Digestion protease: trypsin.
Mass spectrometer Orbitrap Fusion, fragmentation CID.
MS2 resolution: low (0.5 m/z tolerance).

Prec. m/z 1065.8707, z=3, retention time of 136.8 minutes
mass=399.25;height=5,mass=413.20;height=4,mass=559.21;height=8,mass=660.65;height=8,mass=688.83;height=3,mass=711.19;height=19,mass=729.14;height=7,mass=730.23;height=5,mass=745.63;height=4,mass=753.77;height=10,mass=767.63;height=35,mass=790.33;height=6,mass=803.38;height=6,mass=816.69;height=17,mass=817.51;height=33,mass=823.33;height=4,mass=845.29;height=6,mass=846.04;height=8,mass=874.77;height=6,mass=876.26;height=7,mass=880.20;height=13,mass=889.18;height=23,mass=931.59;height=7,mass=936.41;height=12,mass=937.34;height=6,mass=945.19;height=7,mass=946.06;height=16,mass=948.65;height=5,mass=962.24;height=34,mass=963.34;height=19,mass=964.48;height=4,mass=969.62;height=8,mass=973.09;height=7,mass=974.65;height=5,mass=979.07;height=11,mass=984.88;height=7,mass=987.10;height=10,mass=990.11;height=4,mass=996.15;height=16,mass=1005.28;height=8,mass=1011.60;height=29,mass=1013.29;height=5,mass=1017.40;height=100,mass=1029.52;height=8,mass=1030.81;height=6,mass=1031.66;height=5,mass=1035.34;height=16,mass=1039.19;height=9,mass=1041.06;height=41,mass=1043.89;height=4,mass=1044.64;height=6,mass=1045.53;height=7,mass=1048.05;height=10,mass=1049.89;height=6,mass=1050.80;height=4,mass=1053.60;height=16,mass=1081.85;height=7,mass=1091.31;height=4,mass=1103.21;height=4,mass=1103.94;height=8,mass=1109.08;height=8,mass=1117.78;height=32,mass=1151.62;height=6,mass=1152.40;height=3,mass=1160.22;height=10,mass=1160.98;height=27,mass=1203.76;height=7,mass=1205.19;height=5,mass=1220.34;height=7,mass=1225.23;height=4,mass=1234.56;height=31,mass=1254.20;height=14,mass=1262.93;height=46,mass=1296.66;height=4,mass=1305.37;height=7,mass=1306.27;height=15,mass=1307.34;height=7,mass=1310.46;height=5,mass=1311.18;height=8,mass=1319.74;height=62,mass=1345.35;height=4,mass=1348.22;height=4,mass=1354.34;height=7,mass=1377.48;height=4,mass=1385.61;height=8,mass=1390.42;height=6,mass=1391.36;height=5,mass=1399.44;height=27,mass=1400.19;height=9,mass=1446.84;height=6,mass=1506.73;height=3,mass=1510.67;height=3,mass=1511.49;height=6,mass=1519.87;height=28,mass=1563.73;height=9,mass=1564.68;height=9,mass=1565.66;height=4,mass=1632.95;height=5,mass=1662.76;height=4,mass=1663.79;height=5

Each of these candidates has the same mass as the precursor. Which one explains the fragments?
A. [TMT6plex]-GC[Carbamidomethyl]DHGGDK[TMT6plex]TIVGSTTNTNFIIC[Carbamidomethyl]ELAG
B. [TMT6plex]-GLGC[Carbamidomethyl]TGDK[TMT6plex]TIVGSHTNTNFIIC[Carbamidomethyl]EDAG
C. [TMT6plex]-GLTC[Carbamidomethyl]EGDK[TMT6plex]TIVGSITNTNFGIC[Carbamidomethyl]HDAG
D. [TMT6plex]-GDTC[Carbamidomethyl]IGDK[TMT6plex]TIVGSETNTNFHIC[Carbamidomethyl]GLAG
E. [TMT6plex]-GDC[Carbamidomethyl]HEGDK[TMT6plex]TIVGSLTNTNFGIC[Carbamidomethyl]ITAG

C
b and y ion matches: 2 for A, 4 for B, 32 for C, 7 for D and 3 for E.

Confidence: almost certain, 99%
Annotated peaks:
1017.40  b24 3+
1262.93  b20 2+
1041.06  b25 3+
767.63  b10 2+
962.24  b7
1117.78  y19 2+
1234.56  b19 2+
1160.98  b18 2+
1399.44  b22 2+
889.18  b13 2+
963.34  b7 iso1
711.19  y7-H2O or b9 2+
816.69  b11 2+
996.15  b15 2+
1306.27  y12
936.41  b14-H2O 2+
979.07  b23 3+
987.10  b15-H2O 2+
753.77  y14 2+
1563.73  y15
1564.68  y15 iso1
660.65  b8 2+
559.21  y5
729.14  y7
876.26  y8
1307.34  y12 iso1
790.33  b5
1091.31  y10
990.11  y9
1348.22  y23 2+
1662.76  y16